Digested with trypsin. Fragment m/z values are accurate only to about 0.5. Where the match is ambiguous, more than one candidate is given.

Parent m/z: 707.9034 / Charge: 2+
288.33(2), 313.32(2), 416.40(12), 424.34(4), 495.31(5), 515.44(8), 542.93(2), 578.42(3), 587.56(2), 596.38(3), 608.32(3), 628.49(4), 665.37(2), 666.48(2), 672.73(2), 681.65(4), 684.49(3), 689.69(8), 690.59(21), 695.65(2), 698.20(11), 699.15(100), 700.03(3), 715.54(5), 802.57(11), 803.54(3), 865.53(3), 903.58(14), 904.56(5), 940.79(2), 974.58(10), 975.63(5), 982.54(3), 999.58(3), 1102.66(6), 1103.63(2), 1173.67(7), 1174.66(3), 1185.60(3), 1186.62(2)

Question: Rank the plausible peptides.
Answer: QLAQATSSLVGAIR (99%)

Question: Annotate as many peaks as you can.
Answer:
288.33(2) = y_2, 313.32(2) = b_3, 416.40(12) = y_4, 424.34(4) = b_4-NH3, 495.31(5) = b_5-NH3, 515.44(8) = y_5, 542.93(2) = n/a, 578.42(3) = y_12-H2O++, 587.56(2) = n/a, 596.38(3) = b_6-NH3, 608.32(3) = n/a, 628.49(4) = y_6, 665.37(2) = n/a, 666.48(2) = n/a, 672.73(2) = n/a, 681.65(4) = n/a, 684.49(3) = n/a, 689.69(8) = n/a, 690.59(21) = n/a, 695.65(2) = n/a, 698.20(11) = n/a, 699.15(100) = precursor-H2O++, 700.03(3) = n/a, 715.54(5) = y_7, 802.57(11) = y_8, 803.54(3) = y_8 isotope, 865.53(3) = n/a, 903.58(14) = y_9, 904.56(5) = y_9 isotope, 940.79(2) = n/a, 974.58(10) = y_10, 975.63(5) = y_10 isotope, 982.54(3) = b_10-NH3, 999.58(3) = b_10, 1102.66(6) = y_11, 1103.63(2) = y_11 isotope, 1173.67(7) = y_12, 1174.66(3) = y_12 isotope, 1185.60(3) = n/a, 1186.62(2) = n/a

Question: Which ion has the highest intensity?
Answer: The peak at m/z 699.15 is assigned to precursor-H2O++, which represents the whole peptide after loss of water.

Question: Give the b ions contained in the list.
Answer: b3 and b10.

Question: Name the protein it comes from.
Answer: Talin-1 (A0A8W8NQ89), residues 815 to 828; number of other genes with the same peptide: 10.

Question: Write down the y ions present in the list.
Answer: y2, y4, y5, y6, y7, y8, y9, y10, y11 and y12.